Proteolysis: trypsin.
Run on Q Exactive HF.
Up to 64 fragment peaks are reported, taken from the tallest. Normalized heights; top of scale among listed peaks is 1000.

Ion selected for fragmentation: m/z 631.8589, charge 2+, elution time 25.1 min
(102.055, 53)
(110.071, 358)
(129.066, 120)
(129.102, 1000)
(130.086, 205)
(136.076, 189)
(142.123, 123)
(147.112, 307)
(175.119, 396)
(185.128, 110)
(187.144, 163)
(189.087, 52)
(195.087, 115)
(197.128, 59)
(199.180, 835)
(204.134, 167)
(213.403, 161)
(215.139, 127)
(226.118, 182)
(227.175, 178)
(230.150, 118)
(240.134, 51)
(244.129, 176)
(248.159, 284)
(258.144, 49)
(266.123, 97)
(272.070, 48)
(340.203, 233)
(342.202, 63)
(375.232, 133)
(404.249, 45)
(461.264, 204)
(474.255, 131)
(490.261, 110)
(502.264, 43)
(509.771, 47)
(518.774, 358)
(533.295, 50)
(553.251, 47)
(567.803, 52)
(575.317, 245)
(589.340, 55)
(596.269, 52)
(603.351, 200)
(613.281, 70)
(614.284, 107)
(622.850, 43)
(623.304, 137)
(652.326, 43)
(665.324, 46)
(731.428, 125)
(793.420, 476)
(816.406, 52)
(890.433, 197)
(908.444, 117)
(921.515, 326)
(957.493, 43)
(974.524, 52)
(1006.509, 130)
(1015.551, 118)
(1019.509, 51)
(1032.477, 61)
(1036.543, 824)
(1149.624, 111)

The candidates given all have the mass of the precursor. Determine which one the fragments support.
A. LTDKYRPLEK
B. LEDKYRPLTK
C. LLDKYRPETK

LLDKYRPETK, option C.

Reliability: almost certain
Annotated peaks: 147.112 y1+; 248.159 y2+; 474.255 y4+; 793.420 y6+; 921.515 y7+; 461.264 y7++; 1036.543 y8+; 518.774 y8++; 1149.624 y9+; 575.317 y9++; 227.175 b2+; 342.202 b3+; 1015.551 b8+; 129.102 y1-H2O+; 130.086 y1-NH3+; 230.150 y2-H2O+; 1019.509 y8-NH3+; 509.771 y8-H2O++; 199.180 a2+; 622.850 p-H2O++; 244.129 int DK; 102.055 imm(E); 136.076 imm(Y)